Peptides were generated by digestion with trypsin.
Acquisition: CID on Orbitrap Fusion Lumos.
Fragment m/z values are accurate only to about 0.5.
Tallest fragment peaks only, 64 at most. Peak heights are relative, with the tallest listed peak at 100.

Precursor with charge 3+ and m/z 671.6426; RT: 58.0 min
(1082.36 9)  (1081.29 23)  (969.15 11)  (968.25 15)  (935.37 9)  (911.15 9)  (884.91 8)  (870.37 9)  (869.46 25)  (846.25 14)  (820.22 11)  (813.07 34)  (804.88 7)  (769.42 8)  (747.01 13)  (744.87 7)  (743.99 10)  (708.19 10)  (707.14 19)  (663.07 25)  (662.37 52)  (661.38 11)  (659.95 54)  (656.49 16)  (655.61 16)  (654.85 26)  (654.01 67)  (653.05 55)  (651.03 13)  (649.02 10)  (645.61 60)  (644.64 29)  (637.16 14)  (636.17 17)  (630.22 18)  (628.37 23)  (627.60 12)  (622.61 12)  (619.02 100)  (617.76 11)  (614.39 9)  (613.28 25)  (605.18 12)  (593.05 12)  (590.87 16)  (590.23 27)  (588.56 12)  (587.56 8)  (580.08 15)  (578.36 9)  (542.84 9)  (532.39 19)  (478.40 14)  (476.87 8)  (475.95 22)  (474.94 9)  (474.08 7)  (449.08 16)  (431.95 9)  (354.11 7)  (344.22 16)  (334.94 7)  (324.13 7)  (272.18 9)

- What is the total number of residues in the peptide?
  Its length is 16 residues.

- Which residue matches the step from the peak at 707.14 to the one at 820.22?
  Delta = 113.08; match: leucine or isoleucine (L/I) (residue mass 113.08).

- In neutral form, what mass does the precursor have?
  Mass (neutral) 2011.906 Da, computed as (m/z − 1.00728) × 3.

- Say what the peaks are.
  654.01 (b11++); 645.61 (y10++); 813.07 (y13++); 869.46 (y14++); 475.95 (b8++ or b4); 532.39 (y8++); 707.14 (y5); 636.17 (b5); 449.08 (y3); 820.22 (y6); 708.19 (y5 13C); 935.37 (y7); 769.42 (y12++); 334.94 (y2); 354.11 (y5++)

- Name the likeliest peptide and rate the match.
  QFISC(cam)SINKDIEENC(cam)R - 0.99